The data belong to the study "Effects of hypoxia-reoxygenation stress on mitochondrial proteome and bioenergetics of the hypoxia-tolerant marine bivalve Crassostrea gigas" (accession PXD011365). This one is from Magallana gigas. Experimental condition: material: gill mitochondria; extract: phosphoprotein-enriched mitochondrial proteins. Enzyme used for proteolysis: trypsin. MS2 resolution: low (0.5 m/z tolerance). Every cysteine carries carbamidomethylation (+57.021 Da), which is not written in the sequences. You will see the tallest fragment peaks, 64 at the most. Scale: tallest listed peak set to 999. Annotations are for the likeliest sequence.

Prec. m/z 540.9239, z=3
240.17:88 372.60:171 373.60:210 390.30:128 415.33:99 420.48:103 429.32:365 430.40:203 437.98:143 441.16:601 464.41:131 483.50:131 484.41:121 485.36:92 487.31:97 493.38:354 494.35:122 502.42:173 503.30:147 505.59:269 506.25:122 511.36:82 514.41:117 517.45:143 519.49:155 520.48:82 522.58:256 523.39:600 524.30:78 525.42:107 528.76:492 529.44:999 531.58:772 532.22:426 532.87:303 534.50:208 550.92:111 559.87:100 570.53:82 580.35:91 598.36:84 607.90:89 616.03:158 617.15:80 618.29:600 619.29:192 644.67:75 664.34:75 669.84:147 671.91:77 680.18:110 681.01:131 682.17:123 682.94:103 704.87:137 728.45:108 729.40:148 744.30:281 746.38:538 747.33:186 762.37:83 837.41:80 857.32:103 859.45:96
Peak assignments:
m/z 240.17: b2-H2O
m/z 390.30: y3
m/z 429.32: b7-H2O^2+
m/z 493.38: b8-H2O^2+
m/z 502.42: b8^2+
m/z 559.87: b9^2+
m/z 618.29: y5
m/z 619.29: y5 M+1
m/z 671.91: b11-H2O^2+
m/z 681.01: b11^2+
m/z 746.38: y6 or y12^2+
m/z 762.37: b6
m/z 859.45: y7
Candidate: EKSCEQLQDLENK - firm, 99%
Monoisotopic mass: 1619.7461 Da; Cleavages seen: 5 of 12; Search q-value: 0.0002; Protein: Mitochondria-eating protein (CGI_10021277, K1S0J9); Species: Magallana gigas; Observed mass: 1619.750 Da